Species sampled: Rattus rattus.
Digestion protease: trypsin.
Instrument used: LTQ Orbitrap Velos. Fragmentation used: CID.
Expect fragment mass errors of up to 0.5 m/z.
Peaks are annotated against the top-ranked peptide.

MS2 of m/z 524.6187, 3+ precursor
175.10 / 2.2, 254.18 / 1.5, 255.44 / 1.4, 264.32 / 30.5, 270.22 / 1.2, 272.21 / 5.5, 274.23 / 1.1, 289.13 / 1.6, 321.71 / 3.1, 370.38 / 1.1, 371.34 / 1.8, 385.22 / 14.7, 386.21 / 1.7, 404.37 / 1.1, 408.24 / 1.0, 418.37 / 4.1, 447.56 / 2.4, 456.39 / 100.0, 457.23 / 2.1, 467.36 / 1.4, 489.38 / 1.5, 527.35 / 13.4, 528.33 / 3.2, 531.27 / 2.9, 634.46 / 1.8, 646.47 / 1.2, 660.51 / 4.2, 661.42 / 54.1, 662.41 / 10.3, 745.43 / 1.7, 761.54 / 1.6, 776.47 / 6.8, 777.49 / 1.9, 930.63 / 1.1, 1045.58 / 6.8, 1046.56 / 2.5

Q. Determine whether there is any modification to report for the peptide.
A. Yes (an iTRAQ 8-plex tag on the N-terminus).

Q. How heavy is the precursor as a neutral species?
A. Neutral mass: 1570.834 Da; formula: (m/z − 1.00728) × 3.

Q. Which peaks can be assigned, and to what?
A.
ion	m/z
y1	175.10
y4	527.35
y4++	264.32
y5++	321.71
y7+++	272.21
y8++	456.39
y11+++	385.22
b1	418.37
b2	489.38
b4	661.42
b8	1045.58
b4 13C	662.41
b8 13C	1046.56

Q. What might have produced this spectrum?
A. (+304.21)-LAGDPGDDPRVR - 99%

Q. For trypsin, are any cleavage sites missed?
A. It contains 1, located after R10.